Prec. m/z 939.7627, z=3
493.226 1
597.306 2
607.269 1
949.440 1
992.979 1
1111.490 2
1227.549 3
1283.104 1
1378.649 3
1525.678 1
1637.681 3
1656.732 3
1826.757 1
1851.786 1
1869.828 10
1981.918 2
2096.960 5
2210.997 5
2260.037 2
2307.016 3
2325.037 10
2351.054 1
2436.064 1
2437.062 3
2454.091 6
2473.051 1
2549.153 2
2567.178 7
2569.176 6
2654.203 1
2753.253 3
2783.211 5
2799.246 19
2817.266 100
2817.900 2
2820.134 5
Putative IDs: {"YSLENNNINVMM[Oxidation]GPIFDHDHDGLR": "probable, 90%", "YSLENNNINVM[Oxidation]MGPIFDHDHDGLR": "unlikely, 10%"}
Modifications: oxidation on M12; Theoretical neutral mass: 2816.2646 Da; Explained intensity: 77%; Backbone bonds with an ion: 13 of 23; Order not fixed by the main ion series: N7-I8, N9-V10, G13-I15, F16-D19, H20-D21, G22-R24
Ions assigned (best match):
- 493.226: b4
- 597.306: y5
- 607.269: b5
- 1111.490: y9
- 1227.549: y21++
- 1378.649: y12
- 1525.678: y13
- 1656.732: y14
- 1869.828: y16
- 2096.960: y18
- 2210.997: y19
- 2307.016: y20-H2O
- 2325.037: y20
- 2436.064: y21-H2O
- 2437.062: y21-NH3
- 2454.091: y21
- 2473.051: b21
- 2549.153: y22-H2O
- 2567.178: y22
- 2654.203: y23
- 2817.266: p

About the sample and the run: Enzyme used for proteolysis: trypsin. Acquisition instrument: timsTOF Pro.